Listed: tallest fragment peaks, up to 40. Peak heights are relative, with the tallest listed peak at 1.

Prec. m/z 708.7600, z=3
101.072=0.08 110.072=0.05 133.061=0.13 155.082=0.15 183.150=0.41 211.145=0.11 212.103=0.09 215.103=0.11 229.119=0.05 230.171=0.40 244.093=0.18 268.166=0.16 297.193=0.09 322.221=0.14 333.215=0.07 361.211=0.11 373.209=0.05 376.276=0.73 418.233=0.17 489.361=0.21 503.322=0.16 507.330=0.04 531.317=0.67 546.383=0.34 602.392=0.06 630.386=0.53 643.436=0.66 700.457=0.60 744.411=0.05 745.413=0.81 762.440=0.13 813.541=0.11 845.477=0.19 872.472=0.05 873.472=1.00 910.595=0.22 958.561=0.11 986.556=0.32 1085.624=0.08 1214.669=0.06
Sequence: (+229.16)-MGLVDQLVEPLGPGIK(+229.16)
How sure: 0.99
Alternative assignments: none
Modified residues: a TMT 6/10/11-plex tag on the N-terminus and a TMT 6/10/11-plex tag on K16; Error: +7.1 ppm; Intensity explained: 94%; Cleavages seen: 15 of 15; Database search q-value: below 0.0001; Source protein: Trifunctional enzyme subunit alpha, mitochondrial (Hadha, Q8BMS1); Taxon: Mus musculus; Stretches of unproven order: none
Assignments:
873.472: b6
745.413: b5
376.276: y1
531.317: b3
643.436: y4
700.457: y5
630.386: b4
183.150: internal PL-CO
230.171: tag ion
546.383: y3
986.556: b7
910.595: y7
489.361: y2
845.477: a6
244.093: internal DQ
418.233: b2
503.322: a3
268.166: internal PLG
155.082: internal GP
322.221: y4²⁺
211.145: internal PL
958.561: a7
813.541: y6
215.103: internal VD
361.211: b1
212.103: internal GPG
1085.624: b8
101.072: immonium Q
333.215: a1
602.392: a4
1214.669: b9
229.119: internal VE

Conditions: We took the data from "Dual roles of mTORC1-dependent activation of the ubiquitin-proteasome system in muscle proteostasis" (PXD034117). Material from Mus musculus was analysed. Recorded for this sample: material: skeletal muscle. Cleaved with trypsin. Run on Q Exactive HF.